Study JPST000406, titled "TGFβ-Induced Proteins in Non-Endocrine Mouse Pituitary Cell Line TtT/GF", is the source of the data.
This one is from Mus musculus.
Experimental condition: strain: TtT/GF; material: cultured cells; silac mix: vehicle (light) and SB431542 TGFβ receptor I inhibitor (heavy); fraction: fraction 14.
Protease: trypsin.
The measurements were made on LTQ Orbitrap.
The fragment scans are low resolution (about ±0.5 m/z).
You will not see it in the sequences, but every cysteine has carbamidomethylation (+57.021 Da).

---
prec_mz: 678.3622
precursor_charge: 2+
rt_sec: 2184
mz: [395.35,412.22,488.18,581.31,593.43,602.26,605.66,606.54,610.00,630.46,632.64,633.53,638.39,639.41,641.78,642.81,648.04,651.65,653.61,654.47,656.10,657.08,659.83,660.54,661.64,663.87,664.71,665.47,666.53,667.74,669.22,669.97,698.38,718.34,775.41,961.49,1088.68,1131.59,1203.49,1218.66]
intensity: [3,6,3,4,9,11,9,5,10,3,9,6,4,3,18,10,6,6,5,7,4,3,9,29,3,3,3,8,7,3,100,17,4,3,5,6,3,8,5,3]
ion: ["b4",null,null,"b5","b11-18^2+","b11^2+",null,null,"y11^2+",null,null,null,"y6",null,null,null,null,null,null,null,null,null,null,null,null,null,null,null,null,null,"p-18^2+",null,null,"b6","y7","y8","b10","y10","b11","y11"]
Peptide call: HSGLWHSGLIDK(+6.02)
Match confidence: 99%
Lower-ranked matches: none
Modified residues: a heavy SILAC label on K12; Formula: C55[13C]6H92N18O17; Intensity explained: 48%; Backbone bonds with an ion: 7 of 11; Protein: Torsin-1B (Tor1b, Q9ER41); Precursor neutral mass: 1354.710 Da; Residues the ladder does not order: G3-L4, S7-I10